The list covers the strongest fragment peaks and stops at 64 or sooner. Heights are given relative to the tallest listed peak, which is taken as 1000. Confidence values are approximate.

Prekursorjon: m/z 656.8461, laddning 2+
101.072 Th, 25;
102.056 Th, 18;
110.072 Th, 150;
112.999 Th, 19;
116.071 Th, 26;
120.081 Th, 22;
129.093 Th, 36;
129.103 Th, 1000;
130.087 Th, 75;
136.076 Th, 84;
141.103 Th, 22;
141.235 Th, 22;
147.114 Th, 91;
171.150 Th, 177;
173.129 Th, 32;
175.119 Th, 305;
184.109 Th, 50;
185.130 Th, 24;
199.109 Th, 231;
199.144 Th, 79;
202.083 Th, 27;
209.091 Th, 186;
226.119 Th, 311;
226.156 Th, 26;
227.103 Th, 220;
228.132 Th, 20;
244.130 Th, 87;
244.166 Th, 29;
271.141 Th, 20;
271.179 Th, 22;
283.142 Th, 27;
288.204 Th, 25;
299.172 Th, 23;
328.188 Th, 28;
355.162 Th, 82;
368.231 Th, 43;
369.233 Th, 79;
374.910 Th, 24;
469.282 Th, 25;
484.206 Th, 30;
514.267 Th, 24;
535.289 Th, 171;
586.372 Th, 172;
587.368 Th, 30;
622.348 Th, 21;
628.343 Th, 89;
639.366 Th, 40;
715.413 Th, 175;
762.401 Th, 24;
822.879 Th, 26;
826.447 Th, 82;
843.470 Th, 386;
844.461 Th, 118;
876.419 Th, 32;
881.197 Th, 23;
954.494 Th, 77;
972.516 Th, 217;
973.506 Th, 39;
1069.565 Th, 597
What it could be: {"DKPEQEANLLR": 0.99}
Mods: none; Formula: C55H93N17O20; Matched intensity: 49%; Cleavages seen: 7 of 10; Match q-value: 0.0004; Protein match: CCAAT-box-binding transcription factor (NCU09894, Q7S205); Species: Neurospora crassa; Stretches of unproven order: D1-K2, A7-L9
Marked peaks:
101.072 Th, 25 <imm(Q)>;
102.056 Th, 18 <imm(E)>;
110.072 Th, 150 <n/a>;
112.999 Th, 19 <n/a>;
116.071 Th, 26 <n/a>;
120.081 Th, 22 <n/a>;
129.093 Th, 36 <n/a>;
129.103 Th, 1000 <n/a>;
130.087 Th, 75 <n/a>;
136.076 Th, 84 <n/a>;
141.103 Th, 22 <n/a>;
141.235 Th, 22 <n/a>;
147.114 Th, 91 <n/a>;
171.150 Th, 177 <n/a>;
173.129 Th, 32 <n/a>;
175.119 Th, 305 <y1>;
184.109 Th, 50 <n/a>;
185.130 Th, 24 <n/a>;
199.109 Th, 231 <n/a>;
199.144 Th, 79 <n/a>;
202.083 Th, 27 <n/a>;
209.091 Th, 186 <n/a>;
226.119 Th, 311 <b2-H2O>;
226.156 Th, 26 <KP internal>;
227.103 Th, 220 <b2-NH3>;
228.132 Th, 20 <n/a>;
244.130 Th, 87 <b2>;
244.166 Th, 29 <n/a>;
271.141 Th, 20 <n/a>;
271.179 Th, 22 <y2-NH3>;
283.142 Th, 27 <n/a>;
288.204 Th, 25 <y2>;
299.172 Th, 23 <ANL internal>;
328.188 Th, 28 <n/a>;
355.162 Th, 82 <b6-H2O 2+>;
368.231 Th, 43 <n/a>;
369.233 Th, 79 <n/a>;
374.910 Th, 24 <n/a>;
469.282 Th, 25 <n/a>;
484.206 Th, 30 <PEQE internal>;
514.267 Th, 24 <n/a>;
535.289 Th, 171 <y9 2+>;
586.372 Th, 172 <y5>;
587.368 Th, 30 <n/a>;
622.348 Th, 21 <n/a>;
628.343 Th, 89 <n/a>;
639.366 Th, 40 <n/a>;
715.413 Th, 175 <y6>;
762.401 Th, 24 <n/a>;
822.879 Th, 26 <n/a>;
826.447 Th, 82 <y7-NH3>;
843.470 Th, 386 <y7>;
844.461 Th, 118 <n/a>;
876.419 Th, 32 <n/a>;
881.197 Th, 23 <n/a>;
954.494 Th, 77 <y8-H2O>;
972.516 Th, 217 <y8>;
973.506 Th, 39 <n/a>;
1069.565 Th, 597 <y9>

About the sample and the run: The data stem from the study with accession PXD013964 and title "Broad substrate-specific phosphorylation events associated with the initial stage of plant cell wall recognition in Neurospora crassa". The sample comes from Neurospora crassa. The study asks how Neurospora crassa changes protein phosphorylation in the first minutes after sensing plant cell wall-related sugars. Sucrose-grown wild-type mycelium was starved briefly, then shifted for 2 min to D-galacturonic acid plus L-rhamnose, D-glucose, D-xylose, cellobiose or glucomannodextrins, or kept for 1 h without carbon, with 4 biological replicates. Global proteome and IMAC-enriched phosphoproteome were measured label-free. Conditions of this sample: strain: FGSC 2489; genotype: wild type; medium: Vogel's salts, pre-grown on 2% sucrose; treatment: cellobiose; dose: 0.5%; time: 2 minute. For digestion, trypsin was used. Instrument: Q Exactive.